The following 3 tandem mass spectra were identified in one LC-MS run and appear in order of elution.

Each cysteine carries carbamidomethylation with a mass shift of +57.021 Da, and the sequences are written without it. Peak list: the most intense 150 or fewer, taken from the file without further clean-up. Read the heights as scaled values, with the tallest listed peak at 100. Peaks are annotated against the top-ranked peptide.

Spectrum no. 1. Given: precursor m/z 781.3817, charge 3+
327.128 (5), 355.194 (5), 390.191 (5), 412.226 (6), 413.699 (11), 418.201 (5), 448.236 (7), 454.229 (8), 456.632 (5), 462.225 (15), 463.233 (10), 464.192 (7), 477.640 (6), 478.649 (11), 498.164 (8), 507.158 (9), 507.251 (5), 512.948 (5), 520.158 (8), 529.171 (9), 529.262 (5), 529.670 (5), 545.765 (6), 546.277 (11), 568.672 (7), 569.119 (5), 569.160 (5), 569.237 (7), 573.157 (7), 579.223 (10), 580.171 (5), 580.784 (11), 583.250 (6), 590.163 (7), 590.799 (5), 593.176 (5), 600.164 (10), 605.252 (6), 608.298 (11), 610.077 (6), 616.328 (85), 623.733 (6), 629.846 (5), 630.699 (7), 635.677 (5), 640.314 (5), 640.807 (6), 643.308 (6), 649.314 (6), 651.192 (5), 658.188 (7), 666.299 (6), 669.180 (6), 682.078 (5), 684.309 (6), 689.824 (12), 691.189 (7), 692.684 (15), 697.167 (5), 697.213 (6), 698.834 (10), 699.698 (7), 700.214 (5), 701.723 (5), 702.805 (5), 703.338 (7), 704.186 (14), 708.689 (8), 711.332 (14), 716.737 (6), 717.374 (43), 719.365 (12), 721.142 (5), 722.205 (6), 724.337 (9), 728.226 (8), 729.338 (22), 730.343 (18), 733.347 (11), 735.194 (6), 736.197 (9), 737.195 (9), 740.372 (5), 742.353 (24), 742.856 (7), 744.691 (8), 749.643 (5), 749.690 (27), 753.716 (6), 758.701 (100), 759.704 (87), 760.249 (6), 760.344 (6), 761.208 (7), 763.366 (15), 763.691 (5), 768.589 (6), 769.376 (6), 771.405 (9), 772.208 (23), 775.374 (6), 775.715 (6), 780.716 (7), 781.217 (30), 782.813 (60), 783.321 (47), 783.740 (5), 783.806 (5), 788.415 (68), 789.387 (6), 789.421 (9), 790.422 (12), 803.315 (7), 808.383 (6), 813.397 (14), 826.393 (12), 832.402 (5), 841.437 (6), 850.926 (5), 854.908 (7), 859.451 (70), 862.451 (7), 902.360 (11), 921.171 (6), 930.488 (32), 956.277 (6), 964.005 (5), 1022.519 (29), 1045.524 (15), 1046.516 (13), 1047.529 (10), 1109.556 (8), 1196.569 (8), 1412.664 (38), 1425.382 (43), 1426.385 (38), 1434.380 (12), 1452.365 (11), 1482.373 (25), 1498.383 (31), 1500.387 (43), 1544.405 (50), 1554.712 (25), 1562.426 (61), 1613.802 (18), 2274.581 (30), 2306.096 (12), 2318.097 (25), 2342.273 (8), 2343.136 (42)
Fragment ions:
m/z 448.236: y4
m/z 616.328: y6
m/z 717.374: y7
m/z 788.415: y8
m/z 859.451: y9
m/z 930.488: y10
m/z 1045.524: y11
m/z 1613.802: y17
m/z 850.926: y18^2
m/z 729.338: b7
m/z 826.393: b8
m/z 413.699: b8^2
m/z 462.225: b9^2
m/z 1022.519: b10
m/z 1109.556: b11
m/z 1196.569: b12
m/z 649.314: b13^2
m/z 1412.664: b14
m/z 742.353: b15^2
m/z 1554.712: b16
m/z 813.397: b17^2
m/z 608.298: y13-H2O^2
m/z 711.332: b7-H2O
m/z 808.383: b8-H2O
m/z 546.277: b11-H2O^2
m/z 640.314: b13-H2O^2
m/z 640.807: b13-NH3^2
m/z 733.347: b15-H2O^2
m/z 854.908: b18-H2O^2
m/z 775.374: precursor-H2O^3
m/z 730.343: b7 M+1
m/z 742.856: b15^2 M+1
m/z 775.715: precursor-H2O^3 M+1
m/z 789.421: y8 M+1
Potential peptides:
- AESKPESPPVSSTDAAATPAATEK (prob. 99%)
Theoretical neutral mass: 2341.1285 Da | Explained intensity: 31% | Bonds covered: 14 of 23 | Measured neutral mass: 2341.123 Da

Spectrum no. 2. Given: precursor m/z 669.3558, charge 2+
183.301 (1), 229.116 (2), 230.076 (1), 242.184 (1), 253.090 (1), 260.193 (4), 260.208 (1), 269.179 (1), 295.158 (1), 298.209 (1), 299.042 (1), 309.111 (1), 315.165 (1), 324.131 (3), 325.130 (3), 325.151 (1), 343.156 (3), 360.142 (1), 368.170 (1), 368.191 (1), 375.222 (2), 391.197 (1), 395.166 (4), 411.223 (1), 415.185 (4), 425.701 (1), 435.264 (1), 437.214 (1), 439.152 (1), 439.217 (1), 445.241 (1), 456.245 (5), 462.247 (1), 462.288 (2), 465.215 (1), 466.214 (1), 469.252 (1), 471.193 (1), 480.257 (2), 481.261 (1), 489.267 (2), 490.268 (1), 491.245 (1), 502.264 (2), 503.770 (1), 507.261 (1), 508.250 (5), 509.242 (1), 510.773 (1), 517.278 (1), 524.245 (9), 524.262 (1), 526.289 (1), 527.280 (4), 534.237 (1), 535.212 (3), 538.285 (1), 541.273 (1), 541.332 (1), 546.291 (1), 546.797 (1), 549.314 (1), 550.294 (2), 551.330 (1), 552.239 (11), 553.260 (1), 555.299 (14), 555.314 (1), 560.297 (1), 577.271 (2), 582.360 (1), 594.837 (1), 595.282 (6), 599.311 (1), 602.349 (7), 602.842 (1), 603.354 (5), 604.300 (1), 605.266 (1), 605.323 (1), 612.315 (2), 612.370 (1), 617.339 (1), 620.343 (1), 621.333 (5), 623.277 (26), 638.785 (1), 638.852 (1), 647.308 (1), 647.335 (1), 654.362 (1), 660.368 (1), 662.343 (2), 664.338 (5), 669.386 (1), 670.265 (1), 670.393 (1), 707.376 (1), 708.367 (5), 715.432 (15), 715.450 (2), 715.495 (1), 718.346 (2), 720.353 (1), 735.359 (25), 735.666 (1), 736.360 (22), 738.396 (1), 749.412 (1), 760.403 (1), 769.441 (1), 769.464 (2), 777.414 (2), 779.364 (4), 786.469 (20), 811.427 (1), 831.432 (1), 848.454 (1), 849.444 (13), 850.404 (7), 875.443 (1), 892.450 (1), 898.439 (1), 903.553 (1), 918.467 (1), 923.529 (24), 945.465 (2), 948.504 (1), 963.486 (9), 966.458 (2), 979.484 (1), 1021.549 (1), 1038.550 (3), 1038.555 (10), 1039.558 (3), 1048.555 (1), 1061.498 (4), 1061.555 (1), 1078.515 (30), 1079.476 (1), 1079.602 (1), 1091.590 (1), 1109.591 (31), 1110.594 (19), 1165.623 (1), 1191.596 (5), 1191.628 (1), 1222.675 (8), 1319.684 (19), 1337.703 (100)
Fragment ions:
m/z 260.193: y2
m/z 375.222: y3
m/z 489.267: y4
m/z 602.349: y5
m/z 715.432: y6
m/z 786.469: y7
m/z 923.529: y8
m/z 1038.555: y9
m/z 1109.591: y10
m/z 555.299: y10^2
m/z 1222.675: y11
m/z 229.116: b2
m/z 415.185: b4
m/z 552.239: b5
m/z 623.277: b6
m/z 849.444: b8
m/z 963.486: b9
m/z 1078.515: b10
m/z 1191.596: b11
m/z 242.184: y2-H2O
m/z 769.441: y7-NH3
m/z 510.773: y9-H2O^2
m/z 1091.590: y10-H2O
m/z 546.291: y10-H2O^2
m/z 602.842: y11-H2O^2
m/z 605.266: b6-H2O
m/z 718.346: b7-H2O
m/z 831.432: b8-H2O
m/z 524.245: a5
m/z 595.282: a6
m/z 1337.703: precursor
m/z 230.076: internal ND
m/z 253.090: internal DH
m/z 298.209: internal AIL
m/z 324.131: internal ADH
m/z 395.166: internal ADHA
m/z 437.214: internal IADH
m/z 456.245: internal ILND
m/z 490.268: y4 M+1
m/z 546.797: y10-H2O^2 M+1
m/z 603.354: y5 M+1
m/z 1039.558: y9 M+1
m/z 1110.594: y10 M+1
Potential peptides:
- DIADHAILNDLK (prob. 99%)
Theoretical neutral mass: 1336.6987 Da | Explained intensity: 66% | Bonds covered: 11 of 11 | Measured neutral mass: 1336.697 Da

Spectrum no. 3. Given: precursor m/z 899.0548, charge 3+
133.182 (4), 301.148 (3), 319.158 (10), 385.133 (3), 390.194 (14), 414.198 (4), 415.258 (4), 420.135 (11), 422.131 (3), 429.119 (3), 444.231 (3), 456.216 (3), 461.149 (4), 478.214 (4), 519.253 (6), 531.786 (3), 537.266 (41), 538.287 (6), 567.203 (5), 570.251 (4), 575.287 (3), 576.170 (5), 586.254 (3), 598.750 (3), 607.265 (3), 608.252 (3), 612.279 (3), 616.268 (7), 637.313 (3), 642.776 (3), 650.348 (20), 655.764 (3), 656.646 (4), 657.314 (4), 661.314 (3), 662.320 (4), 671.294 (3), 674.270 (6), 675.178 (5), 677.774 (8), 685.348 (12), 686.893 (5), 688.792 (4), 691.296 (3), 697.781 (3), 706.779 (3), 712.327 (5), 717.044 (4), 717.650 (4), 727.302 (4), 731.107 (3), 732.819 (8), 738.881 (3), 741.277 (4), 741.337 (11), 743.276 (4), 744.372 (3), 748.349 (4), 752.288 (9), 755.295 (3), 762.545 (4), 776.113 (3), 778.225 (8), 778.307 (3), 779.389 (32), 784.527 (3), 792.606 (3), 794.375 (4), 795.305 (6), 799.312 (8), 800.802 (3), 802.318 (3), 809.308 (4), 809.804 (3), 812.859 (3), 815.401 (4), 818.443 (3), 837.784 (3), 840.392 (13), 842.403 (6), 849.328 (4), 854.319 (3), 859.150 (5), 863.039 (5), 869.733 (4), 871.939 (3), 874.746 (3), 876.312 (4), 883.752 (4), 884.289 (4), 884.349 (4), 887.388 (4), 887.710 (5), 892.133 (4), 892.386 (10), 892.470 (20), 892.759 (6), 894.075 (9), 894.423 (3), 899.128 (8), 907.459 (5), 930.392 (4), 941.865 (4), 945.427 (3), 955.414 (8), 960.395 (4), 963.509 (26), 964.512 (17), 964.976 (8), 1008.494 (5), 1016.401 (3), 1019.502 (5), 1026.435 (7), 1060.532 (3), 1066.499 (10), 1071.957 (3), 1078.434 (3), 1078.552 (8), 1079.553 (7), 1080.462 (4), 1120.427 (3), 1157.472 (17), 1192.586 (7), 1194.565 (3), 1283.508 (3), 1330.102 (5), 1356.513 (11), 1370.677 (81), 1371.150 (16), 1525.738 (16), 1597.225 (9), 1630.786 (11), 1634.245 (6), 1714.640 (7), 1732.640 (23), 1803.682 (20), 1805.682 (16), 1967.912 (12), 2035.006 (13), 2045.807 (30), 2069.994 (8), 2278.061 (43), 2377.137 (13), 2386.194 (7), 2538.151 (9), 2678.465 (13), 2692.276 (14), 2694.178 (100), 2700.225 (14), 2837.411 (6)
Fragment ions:
m/z 319.158: y3
m/z 390.194: y4
m/z 537.266: y5
m/z 650.348: y6
m/z 779.389: y7
m/z 892.470: y8
m/z 963.509: y9
m/z 1078.552: y10
m/z 1192.586: y11
m/z 661.314: y12^2
m/z 741.337: y13^2
m/z 840.392: b7
m/z 955.414: b8
m/z 478.214: b8^2
m/z 1157.472: b10
m/z 752.288: b13^2
m/z 809.308: b14^2
m/z 1732.640: b15
m/z 1803.682: b16
m/z 2045.807: b18
m/z 301.148: y3-H2O
m/z 519.253: y5-H2O
m/z 1060.532: y10-H2O
m/z 732.819: y13-NH3^2
m/z 598.750: b11-H2O^2
m/z 1356.513: b12-H2O
m/z 743.276: b13-H2O^2
m/z 800.802: b14-NH3^2
m/z 1714.640: b15-H2O
m/z 414.198: internal NDAL
m/z 809.804: b14^2 M+1
m/z 964.512: y9 M+1
m/z 1079.553: y10 M+1
Potential peptides:
- LTHLDMEDSDGCENDALEIFADGK (prob. 99%)
Theoretical neutral mass: 2694.1425 Da | Explained intensity: 32% | Bonds covered: 14 of 23 | Measured neutral mass: 2694.143 Da
Probable co-eluting peptide: CCVFDSDALCVPPDFTKPGVCPR (3+, m/z 899.73): b3 420.135, b4 567.203, b7 884.289, y12 1370.677, y20 2278.061, y21 2377.137

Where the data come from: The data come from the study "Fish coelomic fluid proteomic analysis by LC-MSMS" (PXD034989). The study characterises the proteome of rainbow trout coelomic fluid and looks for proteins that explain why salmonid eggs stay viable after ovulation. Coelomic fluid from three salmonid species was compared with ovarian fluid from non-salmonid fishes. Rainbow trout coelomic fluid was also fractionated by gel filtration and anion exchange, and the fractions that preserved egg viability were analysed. Digested with trypsin. Instrument of acquisition: timsTOF Pro.